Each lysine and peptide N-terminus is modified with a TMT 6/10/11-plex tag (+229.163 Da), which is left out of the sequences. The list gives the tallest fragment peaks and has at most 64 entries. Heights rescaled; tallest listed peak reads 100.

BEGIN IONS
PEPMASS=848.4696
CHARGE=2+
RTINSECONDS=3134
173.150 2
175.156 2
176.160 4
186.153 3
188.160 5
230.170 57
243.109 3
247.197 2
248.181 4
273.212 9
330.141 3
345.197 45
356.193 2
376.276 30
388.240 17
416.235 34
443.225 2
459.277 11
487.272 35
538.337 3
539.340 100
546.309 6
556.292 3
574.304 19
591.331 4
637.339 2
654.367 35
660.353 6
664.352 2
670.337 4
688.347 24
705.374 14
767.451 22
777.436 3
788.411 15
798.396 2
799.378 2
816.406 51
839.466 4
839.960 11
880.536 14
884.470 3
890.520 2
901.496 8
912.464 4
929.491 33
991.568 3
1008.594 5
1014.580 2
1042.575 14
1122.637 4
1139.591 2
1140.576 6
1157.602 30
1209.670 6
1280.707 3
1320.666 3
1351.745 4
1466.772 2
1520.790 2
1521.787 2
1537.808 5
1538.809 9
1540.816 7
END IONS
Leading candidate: DAASNQLIDYK 99%
Chemical formula: C69[13C]8H124N16[15N]2O24
Calculated mass: 1694.9245 Da
Bond coverage: 10 of 10
Taxon: Drosophila melanogaster
Annotation: {"y2": 539.340, "tag ion": 230.170, "b6": 816.406, "b1": 345.197, "y3": 654.367, "b3": 487.272, "b2": 416.235, "b7": 929.491, "b9": 1157.602, "y1": 376.276, "b5": 688.347, "y4": 767.451, "b4": 574.304, "a2": 388.240, "a6": 788.411, "y5": 880.536, "b8": 1042.575, "a3": 459.277, "prec-NH3++": 839.960, "a7": 901.496, "y8": 1209.670, "a5": 660.353, "a4": 546.309, "b9-NH3": 1140.576, "y6": 1008.594, "y7": 1122.637, "prec-H2O++": 839.466, "y10": 1351.745, "b5-H2O": 670.337, "b7-NH3": 912.464, "y9": 1280.707, "int(SNQ)": 330.141, "y6-NH3": 991.568, "b4-H2O": 556.292, "int(NQ)": 243.109, "b10": 1320.666, "b6-H2O": 798.396, "int(SNQL)": 443.225, "int(NQL)": 356.193, "b6-NH3": 799.378, "a8": 1014.580, "b9-H2O": 1139.591, "y3-NH3": 637.339}

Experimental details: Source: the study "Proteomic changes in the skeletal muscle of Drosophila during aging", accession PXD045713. Origin (species): Drosophila melanogaster. Sample details: run type: fraction series; strain: w1118; material: thorax (skeletal muscle), male; mixed conditions: age 1 week and 8 weeks; fraction: 11. Proteins were digested with trypsin. Tandem mass spectra were obtained on Orbitrap Fusion by means of HCD fragmentation.